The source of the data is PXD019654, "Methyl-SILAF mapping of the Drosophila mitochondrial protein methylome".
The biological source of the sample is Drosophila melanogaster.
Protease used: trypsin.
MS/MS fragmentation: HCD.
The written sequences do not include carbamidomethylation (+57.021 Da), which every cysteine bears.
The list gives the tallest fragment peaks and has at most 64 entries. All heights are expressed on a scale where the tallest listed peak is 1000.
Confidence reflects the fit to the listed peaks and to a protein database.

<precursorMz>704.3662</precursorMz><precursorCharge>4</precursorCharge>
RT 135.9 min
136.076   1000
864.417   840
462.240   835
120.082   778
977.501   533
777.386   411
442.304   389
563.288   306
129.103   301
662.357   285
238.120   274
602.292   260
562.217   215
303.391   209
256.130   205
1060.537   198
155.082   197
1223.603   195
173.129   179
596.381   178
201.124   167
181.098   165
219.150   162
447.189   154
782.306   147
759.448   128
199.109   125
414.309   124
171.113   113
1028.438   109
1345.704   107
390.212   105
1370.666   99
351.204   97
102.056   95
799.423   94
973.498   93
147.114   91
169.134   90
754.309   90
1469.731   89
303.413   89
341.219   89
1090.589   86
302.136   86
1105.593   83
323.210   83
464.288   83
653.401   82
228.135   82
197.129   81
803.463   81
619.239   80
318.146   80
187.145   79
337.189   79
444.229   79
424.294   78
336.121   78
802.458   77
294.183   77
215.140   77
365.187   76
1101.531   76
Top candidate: KITVPGYEDGYFVGPTILSDVTPSMK (very strong)
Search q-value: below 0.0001 | Residues the ladder does not order: K1-V4, P5-G6, E8-G10, G14-T16, S24-M25
Assignments:
102.056 imm. E
120.082 imm. F
129.103 y1-H2O
136.076 imm. Y
147.114 y1
155.082 internal-PG
169.134 internal-VP-CO
171.113 internal-PT-CO
173.129 internal-TV-CO
181.098 internal-PT-H2O
187.145 internal-IT-CO
197.129 internal-VP
199.109 internal-PT
201.124 internal-TV
215.140 internal-IT
238.120 internal-GPT-H2O
256.130 internal-GPT
302.136 internal-SDV
318.146 internal-PGY
336.121 internal-DGY
365.187 y3
414.309 a4
424.294 b4-H2O
442.304 b4
444.229 y4-H2O
447.189 internal-PGYE
462.240 y4
562.217 internal-PGYED
563.288 y5
596.381 b6
619.239 internal-PGYEDG
662.357 y6
759.448 b7
777.386 y7
864.417 y8
977.501 y9
1060.537 b10
1090.589 y10
1101.531 y20-NH3^2
1223.603 b11
1345.704 y13
1370.666 b12
1469.731 b13